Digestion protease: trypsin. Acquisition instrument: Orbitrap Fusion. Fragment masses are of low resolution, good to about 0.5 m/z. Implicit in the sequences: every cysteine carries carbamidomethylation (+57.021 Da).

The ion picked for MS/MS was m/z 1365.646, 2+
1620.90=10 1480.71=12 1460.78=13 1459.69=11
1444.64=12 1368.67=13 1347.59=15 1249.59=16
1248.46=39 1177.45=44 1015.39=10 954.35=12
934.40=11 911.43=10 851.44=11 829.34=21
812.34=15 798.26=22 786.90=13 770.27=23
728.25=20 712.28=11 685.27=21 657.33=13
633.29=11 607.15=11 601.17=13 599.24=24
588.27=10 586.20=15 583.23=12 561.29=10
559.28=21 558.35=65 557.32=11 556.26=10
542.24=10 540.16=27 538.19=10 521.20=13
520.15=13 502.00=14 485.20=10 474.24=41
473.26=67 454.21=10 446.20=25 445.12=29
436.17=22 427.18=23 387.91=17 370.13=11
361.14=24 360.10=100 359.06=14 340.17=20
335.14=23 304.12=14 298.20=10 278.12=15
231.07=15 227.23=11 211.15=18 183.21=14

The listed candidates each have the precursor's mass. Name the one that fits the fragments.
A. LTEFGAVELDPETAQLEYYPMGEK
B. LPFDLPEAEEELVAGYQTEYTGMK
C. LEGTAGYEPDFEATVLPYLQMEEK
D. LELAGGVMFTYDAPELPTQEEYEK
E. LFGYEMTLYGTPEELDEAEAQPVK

B fits best. Compare the matched b and y ions: 1 for A, 14 for B, 1 for C, 2 for D and 2 for E.

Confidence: 99%
Marked peaks: 278.12 is y2; 335.14 is y3; 436.17 is y4; 599.24 is y5; 728.25 is y6; 829.34 is y7; 1177.45 is y10; 1248.46 is y11; 1347.59 is y12; 1460.78 is y13; 211.15 is b2; 473.26 is b4; 586.20 is b5; 812.34 is b7; 340.17 is b3-H2O; 183.21 is a2; 445.12 is a4; 558.35 is a5; 1249.59 is y11 isotope